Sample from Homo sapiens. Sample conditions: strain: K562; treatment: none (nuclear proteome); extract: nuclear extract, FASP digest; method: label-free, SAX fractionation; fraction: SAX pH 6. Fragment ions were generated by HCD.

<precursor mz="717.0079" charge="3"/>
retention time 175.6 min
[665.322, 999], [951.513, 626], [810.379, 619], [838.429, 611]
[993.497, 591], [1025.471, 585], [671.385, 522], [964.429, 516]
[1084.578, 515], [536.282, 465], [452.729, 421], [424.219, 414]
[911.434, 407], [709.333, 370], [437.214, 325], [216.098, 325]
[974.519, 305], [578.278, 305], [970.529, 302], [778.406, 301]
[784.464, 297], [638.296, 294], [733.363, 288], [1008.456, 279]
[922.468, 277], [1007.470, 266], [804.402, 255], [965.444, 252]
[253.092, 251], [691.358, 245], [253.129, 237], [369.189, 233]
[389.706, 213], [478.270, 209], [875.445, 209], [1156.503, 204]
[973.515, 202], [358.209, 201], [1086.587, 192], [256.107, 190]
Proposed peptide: HDALVELSGAMNTTAC(+57.02)SLMK (99%)
Calculated monoisotopic mass: 2148.0013 Da; Precursor error: +0.2 ppm; Intensity explained: 55%; Protein's organism: Homo sapiens; Neutral mass: 2148.002 Da; Residues the ladder does not order: H1-D2, A3-L4, S8-G9, S17-K20
Ions assigned:
[665.322, 999] [b6], [951.513, 626] [unassigned], [810.379, 619] [y7], [838.429, 611] [unassigned]
[993.497, 591] [b10], [1025.471, 585] [y9], [671.385, 522] [unassigned], [964.429, 516] [unassigned]
[1084.578, 515] [unassigned], [536.282, 465] [b5], [452.729, 421] [b9-H2O²⁺], [424.219, 414] [b8-H2O²⁺]
[911.434, 407] [y8], [709.333, 370] [y6], [437.214, 325] [b4], [216.098, 325] [internal-NT]
[974.519, 305] [unassigned], [578.278, 305] [unassigned], [970.529, 302] [unassigned], [778.406, 301] [b7]
[784.464, 297] [unassigned], [638.296, 294] [y5], [733.363, 288] [unassigned], [1008.456, 279] [y9-NH3]
[922.468, 277] [b9], [1007.470, 266] [y9-H2O], [804.402, 255] [unassigned], [965.444, 252] [unassigned]
[253.092, 251] [b2], [691.358, 245] [unassigned], [253.129, 237] [unassigned], [369.189, 233] [unassigned]
[389.706, 213] [b7²⁺], [478.270, 209] [y4], [875.445, 209] [unassigned], [1156.503, 204] [y10]
[973.515, 202] [unassigned], [358.209, 201] [unassigned], [1086.587, 192] [unassigned], [256.107, 190] [unassigned]